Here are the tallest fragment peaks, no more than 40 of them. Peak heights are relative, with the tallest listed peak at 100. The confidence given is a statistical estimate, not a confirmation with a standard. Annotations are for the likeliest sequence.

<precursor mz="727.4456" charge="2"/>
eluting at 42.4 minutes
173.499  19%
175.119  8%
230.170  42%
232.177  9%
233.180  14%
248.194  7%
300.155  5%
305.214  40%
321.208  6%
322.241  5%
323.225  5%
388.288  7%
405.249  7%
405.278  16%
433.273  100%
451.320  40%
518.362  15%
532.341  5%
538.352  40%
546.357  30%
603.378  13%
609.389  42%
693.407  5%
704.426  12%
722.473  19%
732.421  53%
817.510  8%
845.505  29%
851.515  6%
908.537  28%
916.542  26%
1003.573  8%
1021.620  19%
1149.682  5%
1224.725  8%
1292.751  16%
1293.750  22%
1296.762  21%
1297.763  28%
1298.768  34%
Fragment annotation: 300.155 = internal LGE, 305.214 = whole tag, 405.278 = a1, 433.273 = b1, 451.320 = y1, 518.362 = a2, 538.352 = y2, 546.357 = b2, 603.378 = b3, 609.389 = y3, 704.426 = a4, 722.473 = y4, 732.421 = b4, 817.510 = a5, 845.505 = b5, 851.515 = y5, 908.537 = y6, 916.542 = b6, 1003.573 = b7, 1021.620 = y7
Candidate peptides:
1. (tmtpro)-QLGELASK(tmtpro) | uncertain, 45%
2. (tmtpro)-LQGELASK(tmtpro) | outside chance, 30%
The order of two neighbouring residues is in doubt.

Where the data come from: Source organism: Rattus norvegicus. Recorded for this sample: material: whole brain. Proteins were cut into peptides with trypsin. The measurements used Orbitrap Fusion as the mass spectrometer and HCD for fragmentation.